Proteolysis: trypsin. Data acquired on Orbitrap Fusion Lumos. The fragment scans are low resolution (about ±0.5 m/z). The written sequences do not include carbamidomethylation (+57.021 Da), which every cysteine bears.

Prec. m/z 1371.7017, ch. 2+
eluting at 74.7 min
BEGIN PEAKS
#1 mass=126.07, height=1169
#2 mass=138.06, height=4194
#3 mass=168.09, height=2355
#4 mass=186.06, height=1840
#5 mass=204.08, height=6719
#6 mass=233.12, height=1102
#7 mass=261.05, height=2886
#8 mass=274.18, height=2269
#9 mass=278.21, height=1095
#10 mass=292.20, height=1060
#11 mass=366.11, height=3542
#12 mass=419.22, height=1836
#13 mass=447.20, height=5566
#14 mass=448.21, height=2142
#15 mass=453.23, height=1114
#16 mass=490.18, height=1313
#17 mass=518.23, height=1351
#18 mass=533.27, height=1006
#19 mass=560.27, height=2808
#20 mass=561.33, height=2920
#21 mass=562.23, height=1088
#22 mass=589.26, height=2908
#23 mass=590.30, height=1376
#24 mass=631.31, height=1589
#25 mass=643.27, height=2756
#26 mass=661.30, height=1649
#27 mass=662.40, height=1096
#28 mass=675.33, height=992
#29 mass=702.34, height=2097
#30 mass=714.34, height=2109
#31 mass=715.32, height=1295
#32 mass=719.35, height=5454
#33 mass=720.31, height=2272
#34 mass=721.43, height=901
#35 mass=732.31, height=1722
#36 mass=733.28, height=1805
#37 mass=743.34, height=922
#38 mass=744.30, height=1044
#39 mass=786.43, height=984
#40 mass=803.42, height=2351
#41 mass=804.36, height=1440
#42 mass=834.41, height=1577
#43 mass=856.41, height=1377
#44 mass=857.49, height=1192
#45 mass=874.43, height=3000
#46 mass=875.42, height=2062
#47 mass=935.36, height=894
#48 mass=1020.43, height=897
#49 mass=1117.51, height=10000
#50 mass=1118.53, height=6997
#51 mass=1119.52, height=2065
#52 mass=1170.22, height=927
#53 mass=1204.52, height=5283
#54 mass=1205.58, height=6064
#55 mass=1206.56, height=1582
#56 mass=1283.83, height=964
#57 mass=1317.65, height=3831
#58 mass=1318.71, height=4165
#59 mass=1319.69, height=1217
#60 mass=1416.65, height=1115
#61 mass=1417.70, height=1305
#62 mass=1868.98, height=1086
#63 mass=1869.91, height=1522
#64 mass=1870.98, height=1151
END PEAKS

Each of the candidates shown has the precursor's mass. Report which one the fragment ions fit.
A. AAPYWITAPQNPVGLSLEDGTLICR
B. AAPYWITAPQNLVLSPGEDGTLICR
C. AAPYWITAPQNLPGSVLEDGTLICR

Best fit: B
The matched b and y ions number 12 for A, 17 for B and 14 for C.

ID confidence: 0.99
Annotated peaks: 126.07 -> b(2)-NH3, 448.21 -> y(3), 561.33 -> y(4), 562.23 -> y(4) isotope, 589.26 -> b(5), 590.30 -> b(5) isotope, 702.34 -> b(6), 719.35 -> y(6), 720.31 -> y(6) isotope, 803.42 -> b(7), 804.36 -> b(7) isotope, 834.41 -> y(7), 856.41 -> b(8)-H2O, 874.43 -> b(8), 875.42 -> b(8) isotope, 1020.43 -> y(9), 1117.51 -> y(10), 1118.53 -> y(10) isotope, 1204.52 -> y(11), 1317.65 -> y(12), 1416.65 -> y(13), 1868.98 -> y(17), 1869.91 -> y(17) isotope